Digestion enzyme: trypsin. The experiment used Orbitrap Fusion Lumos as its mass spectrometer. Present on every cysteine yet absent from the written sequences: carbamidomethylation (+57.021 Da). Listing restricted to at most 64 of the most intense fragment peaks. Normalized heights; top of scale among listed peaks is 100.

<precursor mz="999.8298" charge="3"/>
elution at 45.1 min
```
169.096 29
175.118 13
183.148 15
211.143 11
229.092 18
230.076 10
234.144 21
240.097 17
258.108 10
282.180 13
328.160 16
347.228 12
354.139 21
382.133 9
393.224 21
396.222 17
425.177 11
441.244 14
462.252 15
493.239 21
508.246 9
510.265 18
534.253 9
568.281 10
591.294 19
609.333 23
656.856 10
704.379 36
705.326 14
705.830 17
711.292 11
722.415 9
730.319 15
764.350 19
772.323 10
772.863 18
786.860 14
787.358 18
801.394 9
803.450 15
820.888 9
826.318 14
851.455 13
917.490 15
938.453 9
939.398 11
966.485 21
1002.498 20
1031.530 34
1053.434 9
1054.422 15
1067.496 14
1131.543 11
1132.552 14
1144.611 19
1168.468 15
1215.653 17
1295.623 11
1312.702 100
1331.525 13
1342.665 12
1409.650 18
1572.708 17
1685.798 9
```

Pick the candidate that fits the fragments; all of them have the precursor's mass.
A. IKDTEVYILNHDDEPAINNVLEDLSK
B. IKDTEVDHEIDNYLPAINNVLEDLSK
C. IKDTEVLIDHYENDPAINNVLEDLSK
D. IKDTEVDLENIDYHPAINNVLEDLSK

B, sequence IKDTEVDHEIDNYLPAINNVLEDLSK. Matched b and y ions: 13 for A, 21 for B, 13 for C and 14 for D.

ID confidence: confident
Identified fragments:
* 1312.70 = y12
* 704.38 = y6
* 1031.53 = y9
* 169.10 = int PA
* 609.33 = int PAINNV
* 234.14 = y2
* 393.22 = y7-H2O^2
* 1144.61 = y10
* 591.29 = y5
* 1409.65 = b12
* 510.27 = int PAINN
* 229.09 = int NN
* 787.36 = b13^2+i
* 396.22 = int PAIN
* 705.83 = b12^2+i
* 1572.71 = b13
* 1215.65 = y11
* 328.16 = int NNV
* 917.49 = y8
* 462.25 = y4
* 183.15 = int LP-CO
* 803.45 = y7
* 1067.50 = b9
* 786.86 = b13^2
* 705.33 = b12^2
* 441.24 = int INNV
* 282.18 = int LPA
* 347.23 = y3
* 211.14 = int LP
* 656.86 = y12^2
* 230.08 = int DN
* 938.45 = b8
* 534.25 = b9^2
* 1685.80 = b14
* 382.13 = int DHE
* 801.39 = b7